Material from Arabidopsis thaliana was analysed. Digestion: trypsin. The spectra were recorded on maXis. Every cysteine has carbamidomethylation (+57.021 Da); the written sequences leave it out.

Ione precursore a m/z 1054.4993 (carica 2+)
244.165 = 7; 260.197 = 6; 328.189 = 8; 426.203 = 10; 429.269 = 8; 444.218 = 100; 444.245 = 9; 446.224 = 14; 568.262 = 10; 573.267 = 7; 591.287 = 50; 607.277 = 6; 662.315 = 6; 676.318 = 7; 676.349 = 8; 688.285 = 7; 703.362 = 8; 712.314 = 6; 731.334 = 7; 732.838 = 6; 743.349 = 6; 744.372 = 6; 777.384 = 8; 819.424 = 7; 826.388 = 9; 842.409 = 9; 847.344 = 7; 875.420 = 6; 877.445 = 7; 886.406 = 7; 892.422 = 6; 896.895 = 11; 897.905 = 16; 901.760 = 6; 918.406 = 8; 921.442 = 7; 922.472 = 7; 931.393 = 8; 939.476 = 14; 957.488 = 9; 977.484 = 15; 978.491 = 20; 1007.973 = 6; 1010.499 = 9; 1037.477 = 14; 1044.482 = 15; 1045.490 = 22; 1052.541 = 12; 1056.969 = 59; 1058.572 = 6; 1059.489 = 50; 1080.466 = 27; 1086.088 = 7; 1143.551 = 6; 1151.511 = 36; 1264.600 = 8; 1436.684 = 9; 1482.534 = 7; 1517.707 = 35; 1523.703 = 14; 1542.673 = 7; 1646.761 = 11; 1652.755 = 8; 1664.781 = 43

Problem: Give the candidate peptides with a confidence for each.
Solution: VIDQESATLADM[Oxidation]NIFPGDR
Probability: 99%
Close rivals: none

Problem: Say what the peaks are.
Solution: 444.218: y4; 591.287: y5; 1664.781: b15; 1151.511: y10; 1517.707: b14; 1080.466: y9; 1045.490: p-H2O 2+; 1523.703: y14; 939.476: b9-H2O; 1646.761: b15-H2O; 568.262: b5-NH3; 426.203: y4-H2O; 826.388: b8-H2O; 1010.499: b10-H2O; 1436.684: y13; 957.488: b9; 1652.755: y15; 1264.600: y11; 328.189: b3; 573.267: y5-H2O; 1143.551: b11; 743.349: b7

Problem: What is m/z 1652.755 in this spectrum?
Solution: m/z 1652.755 corresponds to y15, i.e. the last 15 residues (ESATLADMNIFPGDR), charge 1+.

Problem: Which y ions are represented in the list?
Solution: y4, y5, y9, y10, y11, y13, y14 and y15.

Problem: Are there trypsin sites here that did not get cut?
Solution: Zero.

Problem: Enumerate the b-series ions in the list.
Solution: b3, b7, b9, b11, b14 and b15.